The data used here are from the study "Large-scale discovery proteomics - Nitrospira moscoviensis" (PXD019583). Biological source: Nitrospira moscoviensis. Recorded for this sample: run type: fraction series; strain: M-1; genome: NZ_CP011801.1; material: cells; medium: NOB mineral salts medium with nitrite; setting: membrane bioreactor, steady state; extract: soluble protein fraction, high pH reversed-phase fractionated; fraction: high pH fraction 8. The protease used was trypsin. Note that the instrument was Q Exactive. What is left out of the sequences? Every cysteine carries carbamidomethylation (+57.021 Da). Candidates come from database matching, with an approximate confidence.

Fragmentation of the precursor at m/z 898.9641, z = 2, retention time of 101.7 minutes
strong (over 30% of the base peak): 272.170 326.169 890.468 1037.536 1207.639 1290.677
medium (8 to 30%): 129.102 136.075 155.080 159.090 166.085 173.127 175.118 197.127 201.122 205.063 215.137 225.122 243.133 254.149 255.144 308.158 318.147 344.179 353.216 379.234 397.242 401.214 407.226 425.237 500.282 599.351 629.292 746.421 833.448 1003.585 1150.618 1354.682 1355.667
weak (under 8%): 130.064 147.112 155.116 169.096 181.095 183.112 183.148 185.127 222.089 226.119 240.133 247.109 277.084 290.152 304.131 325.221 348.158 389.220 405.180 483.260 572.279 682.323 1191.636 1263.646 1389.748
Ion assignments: y1 175.118; y2 272.170; y3 401.214; y4 500.282; y5 599.351; y6 746.421; y7 833.448; y8 890.468; y9 1037.536; y10 1150.618; y11 1207.639; y12 1354.682; b2 243.133; b3 344.179; y2-NH3 255.144; y12-CH4SO 1290.677; y13-CH4SO 1389.748; b2-H2O 225.122; b3-H2O 326.169; b4-H2O 425.237; b6-H2O 629.292; a2 215.137; internal TV-CO 173.127; internal TV-H2O 183.112; internal TV 201.122; internal M(ox)G 205.063; internal VM(ox) 247.109; internal VM(ox)G 304.131; internal M(ox)GL 318.147; internal TVM(ox) 348.158; internal TVM(ox)G 405.180
Likeliest peptide: ELTVM(ox)GLFGSFVVEPR, probability 0.99
Mods: oxidation on M5; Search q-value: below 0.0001; Species: Nitrospira moscoviensis; Precursor neutral mass: 1795.914 Da; Residues the ladder does not order: E1-L2